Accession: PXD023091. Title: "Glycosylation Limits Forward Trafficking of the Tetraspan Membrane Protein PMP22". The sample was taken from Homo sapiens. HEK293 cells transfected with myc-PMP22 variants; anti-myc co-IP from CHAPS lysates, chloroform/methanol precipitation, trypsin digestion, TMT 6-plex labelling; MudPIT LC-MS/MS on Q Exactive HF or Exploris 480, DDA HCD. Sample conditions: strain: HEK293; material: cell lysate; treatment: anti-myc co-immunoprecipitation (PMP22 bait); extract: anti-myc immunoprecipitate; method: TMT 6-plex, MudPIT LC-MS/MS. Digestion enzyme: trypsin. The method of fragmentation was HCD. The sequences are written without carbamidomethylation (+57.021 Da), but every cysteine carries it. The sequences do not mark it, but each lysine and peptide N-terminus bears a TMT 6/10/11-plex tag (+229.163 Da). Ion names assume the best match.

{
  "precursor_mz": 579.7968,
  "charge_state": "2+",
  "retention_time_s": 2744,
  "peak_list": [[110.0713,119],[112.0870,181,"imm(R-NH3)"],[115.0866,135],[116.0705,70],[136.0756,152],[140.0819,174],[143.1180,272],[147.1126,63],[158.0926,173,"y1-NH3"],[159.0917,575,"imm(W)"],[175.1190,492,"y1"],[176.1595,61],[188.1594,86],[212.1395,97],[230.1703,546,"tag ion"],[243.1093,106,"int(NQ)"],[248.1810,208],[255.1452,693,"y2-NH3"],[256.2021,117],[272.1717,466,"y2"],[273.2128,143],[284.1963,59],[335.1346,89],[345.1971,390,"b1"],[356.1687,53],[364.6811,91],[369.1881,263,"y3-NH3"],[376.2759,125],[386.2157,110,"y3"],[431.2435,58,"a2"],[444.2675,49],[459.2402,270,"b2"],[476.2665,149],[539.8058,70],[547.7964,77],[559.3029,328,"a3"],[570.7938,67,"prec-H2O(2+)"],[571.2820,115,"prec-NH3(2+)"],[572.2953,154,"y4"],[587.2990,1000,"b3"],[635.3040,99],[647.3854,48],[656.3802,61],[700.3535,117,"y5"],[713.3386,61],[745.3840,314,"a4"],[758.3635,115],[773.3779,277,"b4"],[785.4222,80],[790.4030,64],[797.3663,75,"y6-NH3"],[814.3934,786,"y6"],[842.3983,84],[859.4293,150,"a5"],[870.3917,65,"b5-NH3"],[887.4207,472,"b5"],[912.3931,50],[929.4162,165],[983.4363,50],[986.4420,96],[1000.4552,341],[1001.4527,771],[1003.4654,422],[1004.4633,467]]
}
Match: DNQWNPR (confidence 99%)
Modifications: only the fixed ones
Elemental formula: C47[13C]4H76N15[15N]O15
Error: +0.9 ppm
Explained intensity: 60%
Cleavages seen: 6 of 6
Observed mass: 1157.579 Da
Stretches of unproven order: none